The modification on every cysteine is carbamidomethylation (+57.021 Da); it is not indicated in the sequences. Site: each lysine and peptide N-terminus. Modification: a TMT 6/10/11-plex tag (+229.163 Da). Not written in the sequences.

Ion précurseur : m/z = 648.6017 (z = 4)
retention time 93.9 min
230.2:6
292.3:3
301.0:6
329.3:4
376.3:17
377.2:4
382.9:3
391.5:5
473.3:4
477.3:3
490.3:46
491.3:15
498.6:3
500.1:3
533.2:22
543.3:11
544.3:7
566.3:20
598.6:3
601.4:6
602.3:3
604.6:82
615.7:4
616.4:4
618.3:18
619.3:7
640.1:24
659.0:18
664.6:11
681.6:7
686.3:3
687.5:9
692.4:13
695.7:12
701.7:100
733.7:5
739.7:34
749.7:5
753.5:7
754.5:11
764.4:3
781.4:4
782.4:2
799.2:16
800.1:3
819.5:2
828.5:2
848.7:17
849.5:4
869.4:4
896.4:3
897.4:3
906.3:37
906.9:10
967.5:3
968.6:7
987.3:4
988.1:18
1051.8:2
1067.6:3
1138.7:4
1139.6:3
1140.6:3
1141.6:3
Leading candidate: MGDFGSIHRPGIVVDYQNK (near certain)
Chemical formula: C110[13C]8H185N29[15N]2O32S
Calculated mass: 2590.3732 Da
Error: +1.7 ppm
Source protein: DBIRD complex subunit ZNF326 (ZNF326, Q5BKZ1)
Residues: 207-225
Protein's organism: Homo sapiens
Measured neutral mass: 2590.378 Da
Peak labels:
230.2:6 <unassigned>
292.3:3 <unassigned>
301.0:6 <unassigned>
329.3:4 <unassigned>
376.3:17 <y_1>
377.2:4 <y_1 isotope>
382.9:3 <unassigned>
391.5:5 <unassigned>
473.3:4 <y_2-NH3>
477.3:3 <unassigned>
490.3:46 <y_2>
491.3:15 <y_2 isotope>
498.6:3 <unassigned>
500.1:3 <unassigned>
533.2:22 <b_3>
543.3:11 <unassigned>
544.3:7 <unassigned>
566.3:20 <b_14^3+>
598.6:3 <unassigned>
601.4:6 <y_3-NH3>
602.3:3 <unassigned>
604.6:82 <b_15^3+ or y_8^2+>
615.7:4 <unassigned>
616.4:4 <unassigned>
618.3:18 <y_3>
619.3:7 <y_3 isotope>
640.1:24 <unassigned>
659.0:18 <b_16^3+>
664.6:11 <b_10^2+>
681.6:7 <unassigned>
686.3:3 <unassigned>
687.5:9 <y_16^3+>
692.4:13 <unassigned>
695.7:12 <unassigned>
701.7:100 <b_17^3+>
733.7:5 <unassigned>
739.7:34 <b_18^3+>
749.7:5 <unassigned>
753.5:7 <unassigned>
754.5:11 <unassigned>
764.4:3 <y_4-NH3>
781.4:4 <y_4>
782.4:2 <y_4 isotope>
799.2:16 <b_13^2+>
800.1:3 <unassigned>
819.5:2 <unassigned>
828.5:2 <unassigned>
848.7:17 <b_14^2+>
849.5:4 <unassigned>
869.4:4 <unassigned>
896.4:3 <y_5>
897.4:3 <unassigned>
906.3:37 <b_15^2+>
906.9:10 <unassigned>
967.5:3 <unassigned>
968.6:7 <unassigned>
987.3:4 <unassigned>
988.1:18 <unassigned>
1051.8:2 <unassigned>
1067.6:3 <unassigned>
1138.7:4 <unassigned>
1139.6:3 <unassigned>
1140.6:3 <unassigned>
1141.6:3 <unassigned>

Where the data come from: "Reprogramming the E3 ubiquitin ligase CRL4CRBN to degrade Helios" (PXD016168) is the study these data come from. Sampled organism(s): Homo sapiens. Experimental condition: run type: fraction series; strain: Jurkat; material: cells; health: T-cell acute lymphoblastic leukemia cell line; time: 4 hours; tmt channels: vehicle (DMSO) x3, ALV1 1 µM, ALV2 1 µM; fraction: 4. Proteins were digested with trypsin. Instrument = Orbitrap Fusion Lumos; fragmentation = CID. Low-resolution MS/MS; allow 0.5 m/z on fragment masses.